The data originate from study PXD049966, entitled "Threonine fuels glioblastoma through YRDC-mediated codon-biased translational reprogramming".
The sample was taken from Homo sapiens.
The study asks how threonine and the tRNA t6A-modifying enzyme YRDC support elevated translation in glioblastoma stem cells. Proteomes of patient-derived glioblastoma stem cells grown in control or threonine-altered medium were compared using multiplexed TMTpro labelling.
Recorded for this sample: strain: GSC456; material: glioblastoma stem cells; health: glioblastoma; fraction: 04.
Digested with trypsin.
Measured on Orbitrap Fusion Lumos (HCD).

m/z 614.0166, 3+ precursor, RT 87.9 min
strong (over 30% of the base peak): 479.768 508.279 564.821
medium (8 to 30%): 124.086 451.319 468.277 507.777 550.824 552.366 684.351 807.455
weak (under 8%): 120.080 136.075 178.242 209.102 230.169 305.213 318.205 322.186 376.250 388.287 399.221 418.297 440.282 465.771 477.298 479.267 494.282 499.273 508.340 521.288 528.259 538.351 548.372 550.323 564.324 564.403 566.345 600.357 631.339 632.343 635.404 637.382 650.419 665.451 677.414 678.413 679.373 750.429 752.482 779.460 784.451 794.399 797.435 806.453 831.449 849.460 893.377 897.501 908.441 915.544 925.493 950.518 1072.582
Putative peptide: (tmtpro)-SEYLQYSLTK(tmtpro) 90%
Modifications: a TMTpro tag on the N-terminus and a TMTpro tag on K10; Elemental formula: C72[13C]14H136N14[15N]4O25; Calculated mass: 1839.0275 Da; Mass error: +0.2 ppm; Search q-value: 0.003; Protein's organism: Homo sapiens; Measured neutral mass: 1839.028 Da
Peak labels: 136.075 [Y immonium]; 305.213 [tag ion]; 451.319 [y1+]; 521.288 [b2+]; 552.366 [y2+]; 665.451 [y3+]; 684.351 [b3+]; 752.482 [y4+]; 797.435 [b4+]; 897.501 [a5+]; 915.544 [y5+]; 925.493 [b5+]